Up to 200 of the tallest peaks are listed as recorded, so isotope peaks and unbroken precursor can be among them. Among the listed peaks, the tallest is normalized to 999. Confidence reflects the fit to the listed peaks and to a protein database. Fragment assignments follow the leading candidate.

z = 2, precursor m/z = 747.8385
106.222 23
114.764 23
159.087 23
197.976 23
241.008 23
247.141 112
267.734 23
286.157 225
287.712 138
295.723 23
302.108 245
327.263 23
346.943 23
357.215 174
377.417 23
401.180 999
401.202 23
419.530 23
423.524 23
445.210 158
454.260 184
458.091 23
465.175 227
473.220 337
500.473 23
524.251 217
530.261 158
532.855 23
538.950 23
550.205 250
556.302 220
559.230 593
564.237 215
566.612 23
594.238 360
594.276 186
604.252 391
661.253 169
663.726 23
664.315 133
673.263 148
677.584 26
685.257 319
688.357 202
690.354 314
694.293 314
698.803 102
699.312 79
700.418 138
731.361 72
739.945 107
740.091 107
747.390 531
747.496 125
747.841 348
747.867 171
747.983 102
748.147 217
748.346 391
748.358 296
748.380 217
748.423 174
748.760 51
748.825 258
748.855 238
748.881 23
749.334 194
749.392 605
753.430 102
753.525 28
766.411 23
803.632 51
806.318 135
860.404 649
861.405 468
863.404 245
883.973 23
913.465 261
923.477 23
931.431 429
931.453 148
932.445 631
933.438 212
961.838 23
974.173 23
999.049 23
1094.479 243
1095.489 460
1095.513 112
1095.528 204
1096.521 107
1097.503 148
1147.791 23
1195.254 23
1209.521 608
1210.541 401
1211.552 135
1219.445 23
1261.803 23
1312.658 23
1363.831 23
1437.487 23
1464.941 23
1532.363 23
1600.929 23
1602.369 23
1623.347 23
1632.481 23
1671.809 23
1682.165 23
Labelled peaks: 401.18 (b3); 860.40 (y7); 1209.52 (y10); 861.41 (y7 iso1); 931.43 (y8); 747.84 (p++); 1094.48 (y9); 465.18 (WDY internal); 286.16 (b2); 564.24 (b4); 688.36 (y5)
Top hit: VWDYAGDNYVHR, highly likely, 90%
Error: -4.2 ppm
Bonds covered: 5 of 11
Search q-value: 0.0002
Source protein: BRCA1-associated protein (BRAP, Q7Z569)
Residues: 365-376
Species: Homo sapiens

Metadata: The sample material stems from Homo sapiens. Sample details: material: esophagogastric junction tissue. Peptides were produced with trypsin as the protease. Data acquired on autoflex.